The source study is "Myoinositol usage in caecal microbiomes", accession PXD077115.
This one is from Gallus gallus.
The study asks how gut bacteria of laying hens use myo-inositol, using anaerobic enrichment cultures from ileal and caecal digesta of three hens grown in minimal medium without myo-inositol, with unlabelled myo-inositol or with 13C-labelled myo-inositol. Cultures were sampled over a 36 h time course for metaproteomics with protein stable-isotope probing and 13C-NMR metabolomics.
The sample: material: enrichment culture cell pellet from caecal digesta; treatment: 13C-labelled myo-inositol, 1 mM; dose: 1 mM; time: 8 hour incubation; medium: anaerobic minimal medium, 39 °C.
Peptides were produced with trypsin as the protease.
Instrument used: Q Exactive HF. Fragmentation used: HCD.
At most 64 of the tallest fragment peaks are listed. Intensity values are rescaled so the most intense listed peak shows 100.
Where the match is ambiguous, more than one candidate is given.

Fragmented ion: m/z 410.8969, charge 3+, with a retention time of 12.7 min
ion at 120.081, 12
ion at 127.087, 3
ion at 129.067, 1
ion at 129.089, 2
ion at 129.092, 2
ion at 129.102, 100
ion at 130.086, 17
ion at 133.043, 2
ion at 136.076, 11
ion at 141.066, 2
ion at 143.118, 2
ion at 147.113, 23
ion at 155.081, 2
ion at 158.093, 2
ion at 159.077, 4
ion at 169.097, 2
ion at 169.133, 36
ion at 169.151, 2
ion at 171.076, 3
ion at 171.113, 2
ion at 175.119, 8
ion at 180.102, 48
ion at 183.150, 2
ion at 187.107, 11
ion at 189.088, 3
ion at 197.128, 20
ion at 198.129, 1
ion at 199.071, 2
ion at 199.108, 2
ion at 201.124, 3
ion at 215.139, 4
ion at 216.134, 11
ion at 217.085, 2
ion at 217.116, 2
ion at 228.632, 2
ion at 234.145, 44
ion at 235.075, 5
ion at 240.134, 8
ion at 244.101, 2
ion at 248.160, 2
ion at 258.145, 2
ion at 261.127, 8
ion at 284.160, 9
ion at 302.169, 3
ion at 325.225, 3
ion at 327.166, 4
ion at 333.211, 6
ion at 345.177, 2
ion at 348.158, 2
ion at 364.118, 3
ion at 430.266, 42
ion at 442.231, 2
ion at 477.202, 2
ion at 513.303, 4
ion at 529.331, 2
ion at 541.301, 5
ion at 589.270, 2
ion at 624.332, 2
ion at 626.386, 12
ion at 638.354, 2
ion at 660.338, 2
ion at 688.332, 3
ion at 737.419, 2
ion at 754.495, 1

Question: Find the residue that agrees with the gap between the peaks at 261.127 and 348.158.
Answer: A difference of 87.031 is observed; it matches serine (S), residue mass 87.032.

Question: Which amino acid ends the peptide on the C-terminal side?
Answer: The residue is lysine (K).

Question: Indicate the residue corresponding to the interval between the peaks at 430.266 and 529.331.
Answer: Observed difference: 99.065. Matching residue: valine (V). Residue mass: 99.068.

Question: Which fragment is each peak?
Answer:
129.102	y1-H2O
130.086	y1-NH3
147.113	y1
197.128	b2-CH4SO
198.129	b2-CH4SO isotope
216.134	y2-H2O
217.116	y2-NH3
234.145	y2
261.127	b2
284.160	b3-CH4SO
325.225	int(KPV)
327.166	int(SEK-H2O)
333.211	y3
345.177	int(SEK)
348.158	b3
364.118	int(M[Oxidation]SE)
430.266	y4
442.231	int(SEKP)
477.202	b4
529.331	y5
541.301	b5-CH4SO
626.386	y6
638.354	b6-CH4SO
737.419	b7-CH4SO

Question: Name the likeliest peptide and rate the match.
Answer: LM[Oxidation]SEKPVPVSK
How sure: confident, 99%